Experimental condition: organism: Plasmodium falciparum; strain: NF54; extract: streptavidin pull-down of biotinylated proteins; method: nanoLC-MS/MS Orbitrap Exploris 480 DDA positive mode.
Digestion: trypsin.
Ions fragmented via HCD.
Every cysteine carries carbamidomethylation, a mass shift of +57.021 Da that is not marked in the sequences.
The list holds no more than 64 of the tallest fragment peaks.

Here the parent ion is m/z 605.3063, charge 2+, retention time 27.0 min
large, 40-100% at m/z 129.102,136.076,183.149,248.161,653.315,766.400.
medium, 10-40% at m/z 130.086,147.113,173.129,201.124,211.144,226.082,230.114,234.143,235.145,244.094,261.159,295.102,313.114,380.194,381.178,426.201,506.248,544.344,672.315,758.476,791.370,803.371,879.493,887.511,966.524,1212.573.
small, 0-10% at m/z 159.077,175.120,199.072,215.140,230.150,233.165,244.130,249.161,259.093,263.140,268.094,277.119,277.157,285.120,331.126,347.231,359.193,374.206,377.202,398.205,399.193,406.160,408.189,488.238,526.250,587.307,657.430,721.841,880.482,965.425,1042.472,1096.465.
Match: ENSLLFEETK (near certain)
Backbone bonds with an ion: 8 of 9
Order taken from the database: E1-N2
Peak labels: 147.11 is y1, 248.16 is y2, 377.20 is y3, 506.25 is y4, 653.32 is y5, 766.40 is y6, 879.49 is y7, 966.52 is y8, 244.09 is b2, 331.13 is b3, 129.10 is y1-H2O, 130.09 is y1-NH3, 230.15 is y2-H2O, 359.19 is y3-H2O, 488.24 is y4-H2O, 226.08 is b2-H2O, 313.11 is b3-H2O, 426.20 is b4-H2O, 406.16 is int. FEE